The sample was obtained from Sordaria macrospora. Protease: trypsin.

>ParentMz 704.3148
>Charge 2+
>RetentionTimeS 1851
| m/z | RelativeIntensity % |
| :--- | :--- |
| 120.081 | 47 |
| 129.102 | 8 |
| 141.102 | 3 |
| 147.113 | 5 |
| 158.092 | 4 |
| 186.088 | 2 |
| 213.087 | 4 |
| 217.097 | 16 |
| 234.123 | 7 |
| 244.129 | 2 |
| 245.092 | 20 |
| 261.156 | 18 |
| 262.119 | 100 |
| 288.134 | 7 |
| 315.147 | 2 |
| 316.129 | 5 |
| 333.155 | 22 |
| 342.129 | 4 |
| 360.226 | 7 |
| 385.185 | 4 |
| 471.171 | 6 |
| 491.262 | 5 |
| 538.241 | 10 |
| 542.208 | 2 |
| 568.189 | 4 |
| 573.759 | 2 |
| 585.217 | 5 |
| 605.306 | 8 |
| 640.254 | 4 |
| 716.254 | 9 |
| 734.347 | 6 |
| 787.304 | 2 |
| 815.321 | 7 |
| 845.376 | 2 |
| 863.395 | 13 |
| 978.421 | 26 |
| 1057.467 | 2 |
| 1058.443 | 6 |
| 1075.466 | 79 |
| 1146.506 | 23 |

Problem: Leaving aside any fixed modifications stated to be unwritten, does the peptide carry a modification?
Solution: None.

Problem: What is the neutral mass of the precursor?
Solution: Neutral mass: 1406.615 Da; formula: (m/z − 1.00728) × 2.

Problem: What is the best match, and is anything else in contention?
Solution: FNAPDEENMVNK
Match confidence: 99%

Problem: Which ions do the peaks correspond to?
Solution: 120.08 is immonium F, 129.10 is y1-H2O, 147.11 is y1, 158.09 is internal-NA-CO, 186.09 is internal-NA, 213.09 is internal-PD, 234.12 is a2, 244.13 is y2-NH3, 245.09 is b2-NH3, 261.16 is y2, 262.12 is b2, 315.15 is b3-H2O, 316.13 is b3-NH3, 333.16 is b3, 342.13 is internal-PDE, 360.23 is y3, 471.17 is internal-PDEE, 491.26 is y4, 538.24 is y9^2, 573.76 is y10^2, 585.22 is internal-PDEEN, 605.31 is y5, 716.25 is internal-PDEENM, 734.35 is y6, 845.38 is y7-H2O, 863.40 is y7, 978.42 is y8, 1057.47 is y9-H2O, 1058.44 is y9-NH3, 1075.47 is y9, 1146.51 is y10

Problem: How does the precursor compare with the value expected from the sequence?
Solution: The calculated value is m/z 704.3141, and the resulting error is +1.0 ppm.

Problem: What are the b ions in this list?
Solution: b2 and b3.

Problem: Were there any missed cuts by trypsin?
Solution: Zero.